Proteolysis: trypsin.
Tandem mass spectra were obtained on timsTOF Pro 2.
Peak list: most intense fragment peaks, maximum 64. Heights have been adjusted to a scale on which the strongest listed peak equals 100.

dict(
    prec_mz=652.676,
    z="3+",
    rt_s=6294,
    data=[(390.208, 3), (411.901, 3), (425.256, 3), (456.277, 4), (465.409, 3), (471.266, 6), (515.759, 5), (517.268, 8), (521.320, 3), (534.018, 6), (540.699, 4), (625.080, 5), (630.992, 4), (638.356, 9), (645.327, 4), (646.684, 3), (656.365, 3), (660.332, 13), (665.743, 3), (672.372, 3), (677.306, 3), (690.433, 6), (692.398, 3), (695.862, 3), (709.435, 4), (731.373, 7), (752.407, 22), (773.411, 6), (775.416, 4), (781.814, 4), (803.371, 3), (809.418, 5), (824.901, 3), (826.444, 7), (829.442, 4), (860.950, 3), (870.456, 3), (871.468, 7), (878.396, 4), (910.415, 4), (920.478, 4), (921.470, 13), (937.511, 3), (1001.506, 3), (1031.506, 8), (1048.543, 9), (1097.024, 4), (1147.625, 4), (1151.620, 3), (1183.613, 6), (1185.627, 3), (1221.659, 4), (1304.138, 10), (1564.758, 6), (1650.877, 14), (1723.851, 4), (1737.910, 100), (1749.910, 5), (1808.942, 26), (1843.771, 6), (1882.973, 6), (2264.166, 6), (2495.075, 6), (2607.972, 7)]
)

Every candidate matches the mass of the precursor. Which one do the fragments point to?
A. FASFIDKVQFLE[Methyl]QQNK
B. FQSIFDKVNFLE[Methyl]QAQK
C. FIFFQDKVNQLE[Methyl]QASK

Answer A: FASFIDKVQFLE[Methyl]QQNK.

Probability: 90%
Annotated peaks:
517.268	y4
660.332	y5
773.411	y6
920.478	y7
1048.543	y8
1147.625	y9
638.356	y10++
695.862	y11++
752.407	y12++
1650.877	y13
1737.910	y14
1808.942	y15
809.418	b7
1183.613	b10
1031.506	y8-NH3
860.950	y14-NH3++
775.416	b13-H2O++
646.684	precursor-H2O+++
456.277	int(IDKV)